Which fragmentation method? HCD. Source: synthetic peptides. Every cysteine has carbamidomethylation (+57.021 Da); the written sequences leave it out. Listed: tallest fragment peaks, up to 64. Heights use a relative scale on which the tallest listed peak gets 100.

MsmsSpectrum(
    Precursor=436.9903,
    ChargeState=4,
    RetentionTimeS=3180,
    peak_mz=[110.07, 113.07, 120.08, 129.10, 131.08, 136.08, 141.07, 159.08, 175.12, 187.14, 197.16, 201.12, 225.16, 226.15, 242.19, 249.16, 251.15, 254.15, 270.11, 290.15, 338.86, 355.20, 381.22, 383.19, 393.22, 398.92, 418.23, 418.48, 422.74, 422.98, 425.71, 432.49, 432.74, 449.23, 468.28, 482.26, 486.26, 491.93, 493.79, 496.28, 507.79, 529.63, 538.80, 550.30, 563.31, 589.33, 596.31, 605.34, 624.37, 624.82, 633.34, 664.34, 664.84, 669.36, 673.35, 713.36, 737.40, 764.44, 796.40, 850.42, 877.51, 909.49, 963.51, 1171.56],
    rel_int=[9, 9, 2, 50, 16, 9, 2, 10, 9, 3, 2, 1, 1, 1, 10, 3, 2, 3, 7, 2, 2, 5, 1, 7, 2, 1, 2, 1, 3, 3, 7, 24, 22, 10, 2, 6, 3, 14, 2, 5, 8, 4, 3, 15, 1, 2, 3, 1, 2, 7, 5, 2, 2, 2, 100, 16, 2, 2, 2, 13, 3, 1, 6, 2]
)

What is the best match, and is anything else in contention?
GTLKPGDIIHYIFDR 0.99

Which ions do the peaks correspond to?
175.12: y1
290.15: y2
550.30: y4
713.36: y5
850.42: y6
425.71: y6 2+
963.51: y7
482.26: y7 2+
538.80: y8 2+
596.31: y9 2+
624.82: y10 2+
673.35: y11 2+
449.23: y11 3+
737.40: y12 2+
491.93: y12 3+
529.63: y13 3+
563.31: y14 3+
422.74: y14 4+
159.08: b2
249.16: b5 2+
669.36: b7
664.34: y11-H2O 2+
664.84: y11-NH3 2+
141.07: b2-H2O
254.15: b3-H2O
764.44: b8-H2O
877.51: b9-H2O
507.79: b10-H2O 2+
589.33: b11-H2O 2+
131.08: a2
432.49: prec-H2O 4+
432.74: prec-NH3 4+
226.15: internal KP
242.19: internal LK
251.15: internal IH
270.11: internal PGD
383.19: internal PGDI
496.28: internal PGDII
633.34: internal PGDIIH
110.07: H immonium
120.08: F immonium
136.08: Y immonium
422.98: y14 4+ iso1